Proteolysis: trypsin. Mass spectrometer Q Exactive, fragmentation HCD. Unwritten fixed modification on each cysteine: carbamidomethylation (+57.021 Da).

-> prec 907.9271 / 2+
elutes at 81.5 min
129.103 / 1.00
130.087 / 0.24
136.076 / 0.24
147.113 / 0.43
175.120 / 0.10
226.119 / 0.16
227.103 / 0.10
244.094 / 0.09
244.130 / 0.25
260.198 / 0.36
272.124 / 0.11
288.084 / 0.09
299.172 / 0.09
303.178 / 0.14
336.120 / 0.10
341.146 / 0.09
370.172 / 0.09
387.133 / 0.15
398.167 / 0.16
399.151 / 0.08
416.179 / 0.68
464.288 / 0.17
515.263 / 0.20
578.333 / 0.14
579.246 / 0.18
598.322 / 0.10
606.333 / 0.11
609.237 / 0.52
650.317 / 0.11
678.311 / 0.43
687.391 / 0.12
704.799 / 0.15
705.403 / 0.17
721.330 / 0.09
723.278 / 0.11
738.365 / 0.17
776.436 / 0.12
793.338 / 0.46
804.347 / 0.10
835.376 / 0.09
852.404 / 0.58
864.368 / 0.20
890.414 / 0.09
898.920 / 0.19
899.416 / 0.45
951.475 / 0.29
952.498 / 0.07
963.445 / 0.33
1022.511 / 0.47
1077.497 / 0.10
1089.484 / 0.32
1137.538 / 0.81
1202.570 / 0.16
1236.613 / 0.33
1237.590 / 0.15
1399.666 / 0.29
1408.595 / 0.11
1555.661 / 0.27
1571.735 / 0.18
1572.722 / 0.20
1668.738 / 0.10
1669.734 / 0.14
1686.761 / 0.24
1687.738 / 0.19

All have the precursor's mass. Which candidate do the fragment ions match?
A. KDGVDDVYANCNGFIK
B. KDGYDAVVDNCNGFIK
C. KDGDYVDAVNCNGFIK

Which one? C, KDGDYVDAVNCNGFIK. b and y ions with a match: 15 for A, 17 for B and 25 for C.

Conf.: 0.99
Peaks accounted for: 147.113 (y1), 260.198 (y2), 464.288 (y4), 578.333 (y5), 738.365 (y6), 852.404 (y7), 951.475 (y8), 1022.511 (y9), 1137.538 (y10), 1236.613 (y11), 1399.666 (y12), 1571.735 (y14), 1686.761 (y15), 244.130 (b2), 416.179 (b4), 579.246 (b5), 678.311 (b6), 793.338 (b7), 864.368 (b8), 963.445 (b9), 1077.497 (b10), 1408.595 (b13), 704.799 (b13²⁺), 1555.661 (b14), 1668.738 (b15), 129.103 (y1-H2O), 130.087 (y1-NH3), 721.330 (y6-NH3), 835.376 (y7-NH3), 1669.734 (y15-NH3), 226.119 (b2-H2O), 227.103 (b2-NH3), 398.167 (b4-H2O), 399.151 (b4-NH3), 650.317 (a6), 898.920 (p-H2O²⁺), 899.416 (p-NH3²⁺), 288.084 (int DGD), 336.120 (int GDY), 136.076 (Imm-Y)